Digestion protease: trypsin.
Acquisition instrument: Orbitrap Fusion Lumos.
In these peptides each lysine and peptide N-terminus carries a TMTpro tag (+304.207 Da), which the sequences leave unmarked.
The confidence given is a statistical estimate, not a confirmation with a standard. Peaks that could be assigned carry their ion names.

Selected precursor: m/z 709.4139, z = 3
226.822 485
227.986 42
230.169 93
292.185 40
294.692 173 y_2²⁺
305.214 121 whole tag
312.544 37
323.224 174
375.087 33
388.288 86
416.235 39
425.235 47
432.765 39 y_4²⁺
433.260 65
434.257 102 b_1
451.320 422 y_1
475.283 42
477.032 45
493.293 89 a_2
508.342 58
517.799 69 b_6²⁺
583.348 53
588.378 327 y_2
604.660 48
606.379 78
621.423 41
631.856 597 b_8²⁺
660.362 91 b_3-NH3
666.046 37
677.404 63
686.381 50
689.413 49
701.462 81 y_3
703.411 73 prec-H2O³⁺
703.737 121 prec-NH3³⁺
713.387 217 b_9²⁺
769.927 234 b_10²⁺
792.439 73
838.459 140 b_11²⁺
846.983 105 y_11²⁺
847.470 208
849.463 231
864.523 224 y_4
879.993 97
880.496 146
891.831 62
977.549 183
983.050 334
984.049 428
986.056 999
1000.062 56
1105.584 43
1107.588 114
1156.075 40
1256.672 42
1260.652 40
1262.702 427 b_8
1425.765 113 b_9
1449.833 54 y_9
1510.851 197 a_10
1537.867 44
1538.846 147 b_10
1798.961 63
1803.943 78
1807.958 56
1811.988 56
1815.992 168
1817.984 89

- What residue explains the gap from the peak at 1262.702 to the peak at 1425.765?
  The peaks are 163.063 apart, matching tyrosine (Y) with residue mass 163.063.

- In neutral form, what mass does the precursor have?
  2125.220 Da, where the mass equals 3 times (m/z − 1.00728).

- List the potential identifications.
  ESRPFILDYLHK
Confidence: firm, 99%

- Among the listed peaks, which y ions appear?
  y1, y2, y3, y4, y9 and y11.

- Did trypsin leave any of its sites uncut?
  No missed sites.

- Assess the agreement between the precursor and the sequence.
  m/z (calc) = 709.4133; error = +0.8 ppm.

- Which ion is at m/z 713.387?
  The ion observed at m/z 713.387 is b_9²⁺. It represents the first 9 residues (ESRPFILDY), charge 2+.